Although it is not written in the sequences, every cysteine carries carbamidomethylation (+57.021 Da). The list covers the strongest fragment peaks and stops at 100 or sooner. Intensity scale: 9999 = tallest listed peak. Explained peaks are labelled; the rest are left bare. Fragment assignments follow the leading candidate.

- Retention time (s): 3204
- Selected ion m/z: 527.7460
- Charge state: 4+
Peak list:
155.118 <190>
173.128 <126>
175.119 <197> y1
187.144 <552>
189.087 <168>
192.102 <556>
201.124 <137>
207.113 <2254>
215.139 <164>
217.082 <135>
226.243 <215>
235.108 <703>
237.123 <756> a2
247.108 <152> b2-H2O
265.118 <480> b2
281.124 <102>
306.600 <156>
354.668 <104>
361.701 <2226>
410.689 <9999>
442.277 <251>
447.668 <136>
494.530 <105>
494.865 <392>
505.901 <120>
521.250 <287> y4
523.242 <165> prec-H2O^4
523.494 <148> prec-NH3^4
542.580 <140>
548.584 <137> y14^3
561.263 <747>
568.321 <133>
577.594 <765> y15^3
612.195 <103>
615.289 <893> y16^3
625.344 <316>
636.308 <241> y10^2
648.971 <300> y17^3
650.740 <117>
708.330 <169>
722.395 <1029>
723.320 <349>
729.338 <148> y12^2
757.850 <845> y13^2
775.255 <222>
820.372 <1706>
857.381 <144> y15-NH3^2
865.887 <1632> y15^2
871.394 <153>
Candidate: YTISEGGEGHRDWVSCVR (99%)
PTMs: only the fixed ones; Formula: C89H134N28O30S; Calculated mass: 2106.9541 Da; Matched intensity: 23%; Bonds covered: 9 of 17; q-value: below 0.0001; Protein: Small ribosomal subunit protein RACK1z (RACK1A, O24456); Position in protein: 140-157; Protein's organism: Arabidopsis thaliana; Measured neutral mass: 2106.955 Da; Order taken from the database: G7-E8, G9-V14, S15-V17

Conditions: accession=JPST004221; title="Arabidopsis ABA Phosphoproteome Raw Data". The analysed material came from Arabidopsis thaliana. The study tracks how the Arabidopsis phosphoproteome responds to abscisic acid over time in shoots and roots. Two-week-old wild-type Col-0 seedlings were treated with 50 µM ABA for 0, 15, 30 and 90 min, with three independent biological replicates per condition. Sample conditions: strain: Col-0; genotype: wild type; material: shoot; treatment: abscisic acid (ABA); dose: 50 µM; time: 90 min; extract: phosphopeptide enrichment (HAMMOC). Digest: trypsin. The measurements used Q Exactive as the mass spectrometer and HCD for fragmentation.